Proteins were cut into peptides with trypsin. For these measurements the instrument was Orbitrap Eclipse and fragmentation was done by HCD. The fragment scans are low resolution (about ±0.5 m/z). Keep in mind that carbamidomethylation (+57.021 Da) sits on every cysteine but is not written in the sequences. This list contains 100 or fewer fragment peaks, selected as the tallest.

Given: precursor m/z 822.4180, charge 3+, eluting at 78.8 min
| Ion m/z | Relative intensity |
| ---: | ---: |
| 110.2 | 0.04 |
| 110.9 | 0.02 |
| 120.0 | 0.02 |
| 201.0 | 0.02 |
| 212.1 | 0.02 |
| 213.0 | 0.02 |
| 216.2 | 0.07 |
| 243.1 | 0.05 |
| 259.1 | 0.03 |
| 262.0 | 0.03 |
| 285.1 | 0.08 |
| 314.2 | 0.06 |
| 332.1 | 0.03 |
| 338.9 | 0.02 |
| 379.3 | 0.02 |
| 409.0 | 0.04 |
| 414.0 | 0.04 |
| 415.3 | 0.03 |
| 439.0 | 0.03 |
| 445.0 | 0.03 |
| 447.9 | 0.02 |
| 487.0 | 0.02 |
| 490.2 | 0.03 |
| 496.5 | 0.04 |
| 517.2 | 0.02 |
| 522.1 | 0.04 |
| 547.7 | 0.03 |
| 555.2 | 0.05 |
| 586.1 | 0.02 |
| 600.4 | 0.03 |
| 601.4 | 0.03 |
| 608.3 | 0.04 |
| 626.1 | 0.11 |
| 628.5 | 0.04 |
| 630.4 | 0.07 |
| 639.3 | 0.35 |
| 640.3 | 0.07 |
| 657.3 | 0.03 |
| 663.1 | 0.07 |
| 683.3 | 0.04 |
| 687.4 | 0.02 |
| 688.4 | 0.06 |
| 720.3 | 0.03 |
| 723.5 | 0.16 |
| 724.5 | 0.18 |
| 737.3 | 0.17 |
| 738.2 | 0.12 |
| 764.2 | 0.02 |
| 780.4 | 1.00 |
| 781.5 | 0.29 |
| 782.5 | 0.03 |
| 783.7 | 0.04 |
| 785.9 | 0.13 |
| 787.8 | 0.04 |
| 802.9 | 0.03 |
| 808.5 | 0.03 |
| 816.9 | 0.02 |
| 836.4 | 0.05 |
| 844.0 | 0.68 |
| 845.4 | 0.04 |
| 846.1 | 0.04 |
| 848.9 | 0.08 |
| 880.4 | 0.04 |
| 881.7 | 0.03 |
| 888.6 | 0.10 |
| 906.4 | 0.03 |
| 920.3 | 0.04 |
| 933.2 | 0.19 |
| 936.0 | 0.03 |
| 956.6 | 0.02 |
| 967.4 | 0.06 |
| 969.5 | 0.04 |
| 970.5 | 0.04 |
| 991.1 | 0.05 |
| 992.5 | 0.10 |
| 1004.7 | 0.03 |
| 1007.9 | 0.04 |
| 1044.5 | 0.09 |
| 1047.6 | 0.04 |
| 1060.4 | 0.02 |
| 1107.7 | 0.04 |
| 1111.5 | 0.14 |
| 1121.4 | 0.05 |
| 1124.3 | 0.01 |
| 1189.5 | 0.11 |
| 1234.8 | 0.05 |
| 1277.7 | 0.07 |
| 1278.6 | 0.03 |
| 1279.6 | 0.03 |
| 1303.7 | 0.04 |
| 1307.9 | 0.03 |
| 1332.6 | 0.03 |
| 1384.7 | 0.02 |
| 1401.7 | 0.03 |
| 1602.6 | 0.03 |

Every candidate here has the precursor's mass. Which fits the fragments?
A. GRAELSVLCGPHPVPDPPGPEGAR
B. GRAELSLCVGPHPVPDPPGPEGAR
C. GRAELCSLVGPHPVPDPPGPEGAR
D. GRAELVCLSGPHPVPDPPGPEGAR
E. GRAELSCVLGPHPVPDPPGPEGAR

Answer: D, GRAELVCLSGPHPVPDPPGPEGAR.

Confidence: firm
Explained peaks: 110.2 -> immonium H | 626.1 -> b6 | 639.3 -> b12++ | 683.3 -> y7 | 737.3 -> b14++ | 780.4 -> y8 | 781.5 -> y8 iso1 | 785.9 -> b15++ | 920.3 -> y18++ | 992.5 -> y10 | 1277.7 -> b12 | 1278.6 -> b12 iso1